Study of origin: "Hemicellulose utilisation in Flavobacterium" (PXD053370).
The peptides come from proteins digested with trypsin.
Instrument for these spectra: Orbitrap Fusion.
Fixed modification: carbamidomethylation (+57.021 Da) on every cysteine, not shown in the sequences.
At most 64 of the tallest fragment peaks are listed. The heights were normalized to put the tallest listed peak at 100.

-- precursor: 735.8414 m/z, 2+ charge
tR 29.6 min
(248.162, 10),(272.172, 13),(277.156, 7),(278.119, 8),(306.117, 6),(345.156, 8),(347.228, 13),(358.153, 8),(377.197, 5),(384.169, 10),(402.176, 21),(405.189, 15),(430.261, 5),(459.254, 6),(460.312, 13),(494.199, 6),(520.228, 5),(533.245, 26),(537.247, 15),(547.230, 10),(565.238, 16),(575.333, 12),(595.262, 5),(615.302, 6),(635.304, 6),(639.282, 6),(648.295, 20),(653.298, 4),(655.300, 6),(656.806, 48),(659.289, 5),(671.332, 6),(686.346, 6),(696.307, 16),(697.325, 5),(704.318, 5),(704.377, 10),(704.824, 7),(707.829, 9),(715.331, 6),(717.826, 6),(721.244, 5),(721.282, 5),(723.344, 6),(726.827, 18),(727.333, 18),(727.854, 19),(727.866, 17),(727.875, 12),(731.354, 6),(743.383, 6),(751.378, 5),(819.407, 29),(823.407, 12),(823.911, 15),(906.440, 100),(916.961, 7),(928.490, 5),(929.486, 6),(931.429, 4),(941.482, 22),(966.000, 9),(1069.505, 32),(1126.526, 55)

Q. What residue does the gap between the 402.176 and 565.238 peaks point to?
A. The interval measures 163.062 and matches tyrosine (Y), residue mass 163.063.

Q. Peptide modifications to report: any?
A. Negative.

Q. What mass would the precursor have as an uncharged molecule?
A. That works out to 1469.668 Da: (m/z − 1.00728) × 2.

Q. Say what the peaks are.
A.
y8: 906.440
y10: 1126.526
y11²⁺: 656.806
y9: 1069.505
y7: 819.407
b4: 402.176
y11-NH3²⁺: 648.295
p-NH3²⁺: 727.333
p-H2O²⁺: 726.827
b5: 565.238
a5: 537.247
y3: 347.228
y4: 460.312
y5: 575.333
b4-H2O: 384.169
y6: 704.377
y2: 248.162
b5-H2O: 547.230
b3: 345.156
int(WGYS): 494.199

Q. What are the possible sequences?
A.
* GTWGYSDEDLVTK (99%)

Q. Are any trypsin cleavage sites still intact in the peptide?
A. None were missed.

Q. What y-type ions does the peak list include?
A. y2, y3, y4, y5, y6, y7, y8, y9, y10 and y11.

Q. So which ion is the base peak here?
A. mz=906.440; ion=y8; description=the last 8 residues (SDEDLVTK), charge 1+

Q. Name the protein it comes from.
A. Phosphoglycerol transferase MdoB (SAMN02927916_3048, A0ABY0LVV8, Flavobacterium anhuiense), residues 411 to 423; number of other genes with the same peptide: 2.